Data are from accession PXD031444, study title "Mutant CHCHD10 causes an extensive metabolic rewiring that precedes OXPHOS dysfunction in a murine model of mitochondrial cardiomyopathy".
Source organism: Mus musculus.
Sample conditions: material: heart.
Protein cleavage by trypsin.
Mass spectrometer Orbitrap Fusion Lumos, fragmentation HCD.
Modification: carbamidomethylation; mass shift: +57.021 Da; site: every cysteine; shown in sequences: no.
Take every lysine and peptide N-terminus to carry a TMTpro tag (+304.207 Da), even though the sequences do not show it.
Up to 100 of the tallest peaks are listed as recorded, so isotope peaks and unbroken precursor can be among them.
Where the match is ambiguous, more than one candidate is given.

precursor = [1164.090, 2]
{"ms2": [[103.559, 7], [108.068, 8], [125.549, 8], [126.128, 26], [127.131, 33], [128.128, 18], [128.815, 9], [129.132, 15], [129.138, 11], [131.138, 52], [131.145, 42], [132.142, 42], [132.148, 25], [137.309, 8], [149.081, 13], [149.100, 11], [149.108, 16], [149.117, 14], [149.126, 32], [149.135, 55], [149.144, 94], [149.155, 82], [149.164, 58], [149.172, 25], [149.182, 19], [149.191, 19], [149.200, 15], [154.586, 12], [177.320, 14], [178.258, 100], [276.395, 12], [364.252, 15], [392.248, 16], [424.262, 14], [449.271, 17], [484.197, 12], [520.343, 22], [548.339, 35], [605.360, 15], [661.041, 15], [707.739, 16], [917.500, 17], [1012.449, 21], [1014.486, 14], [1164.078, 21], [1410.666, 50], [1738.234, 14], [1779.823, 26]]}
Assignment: SGVGPSQPTTVGTECGFVSR (good)
Modifications: only the fixed ones | Elemental formula: C92[13C]7H160N26[15N]2O34S | Explained intensity: 42% | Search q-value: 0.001 | Source protein: Microtubule-associated protein (Map4, A0A0G2JFH2) | Position in protein: 171-190 | Order not shown by the fragments: P5-Q7, P8-V11, G12-R20
Ions assigned: 126.13 -> tag reporter | 127.13 -> tag reporter | 128.13 -> tag reporter | 129.13 -> tag reporter | 129.14 -> tag reporter | 131.14 -> tag reporter | 131.15 -> tag reporter | 132.14 -> tag reporter | 132.15 -> tag reporter | 364.25 -> a1 | 392.25 -> b1 | 449.27 -> b2 | 520.34 -> a3 | 548.34 -> b3 | 605.36 -> b4 | 917.50 -> b7 | 1012.45 -> y9 | 1164.08 -> precursor++ | 1410.67 -> y13 | 1779.82 -> y17